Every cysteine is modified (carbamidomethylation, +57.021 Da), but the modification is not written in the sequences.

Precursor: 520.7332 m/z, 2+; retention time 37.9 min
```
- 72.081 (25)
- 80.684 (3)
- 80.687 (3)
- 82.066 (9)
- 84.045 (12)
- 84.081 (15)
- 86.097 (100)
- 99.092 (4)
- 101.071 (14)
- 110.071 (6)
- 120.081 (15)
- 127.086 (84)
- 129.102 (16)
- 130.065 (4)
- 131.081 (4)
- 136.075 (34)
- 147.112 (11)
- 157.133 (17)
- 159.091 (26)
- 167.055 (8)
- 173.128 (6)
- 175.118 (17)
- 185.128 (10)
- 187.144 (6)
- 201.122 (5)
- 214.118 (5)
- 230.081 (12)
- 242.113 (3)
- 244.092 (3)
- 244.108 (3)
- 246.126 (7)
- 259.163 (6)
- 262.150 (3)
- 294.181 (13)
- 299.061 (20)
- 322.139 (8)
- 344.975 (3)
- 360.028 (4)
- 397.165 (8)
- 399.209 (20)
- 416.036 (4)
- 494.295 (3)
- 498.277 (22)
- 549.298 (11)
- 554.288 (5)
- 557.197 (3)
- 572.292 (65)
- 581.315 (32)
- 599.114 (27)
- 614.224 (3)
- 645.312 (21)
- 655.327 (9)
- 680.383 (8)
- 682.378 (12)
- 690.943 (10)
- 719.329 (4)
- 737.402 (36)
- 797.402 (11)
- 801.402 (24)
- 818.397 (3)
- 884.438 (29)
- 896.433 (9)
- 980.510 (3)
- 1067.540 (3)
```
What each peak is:
175.118  y1
572.292  y5
719.329  y6
322.139  b3
655.327  y6-CH4SO
818.397  y7-CH4SO
131.081  a2
136.075  imm Y
159.091  imm W
Proposed peptides:
#1 SAYM[Oxidation]PWGGR, probability 90%
Calculated mass: 1039.4546 Da
Precursor error: -2.6 ppm
Matched intensity: 18%
Backbone bonds with an ion: 3 of 8
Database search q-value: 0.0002
Source protein: DUF3421 domain-containing protein (G4LX94)
Protein positions: 133-141
Likely interfering peptide: LAQDSGWGVM[Oxidation]VSHR, 3+, precursor 520.25. Ions: b2 185.128, y3 399.209, y4 498.277, y5 645.312, y7 801.402

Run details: The sample analysed here came from Schistosoma mansoni. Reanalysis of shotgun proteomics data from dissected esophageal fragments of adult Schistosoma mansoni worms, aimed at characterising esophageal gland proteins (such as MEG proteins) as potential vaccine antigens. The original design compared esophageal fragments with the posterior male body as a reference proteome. Sample details: material: esophageal fragment of adult worm; time: adult, 45 days after mouse infection. Proteolysis was carried out with trypsin. Spectra were acquired on Q Exactive HF.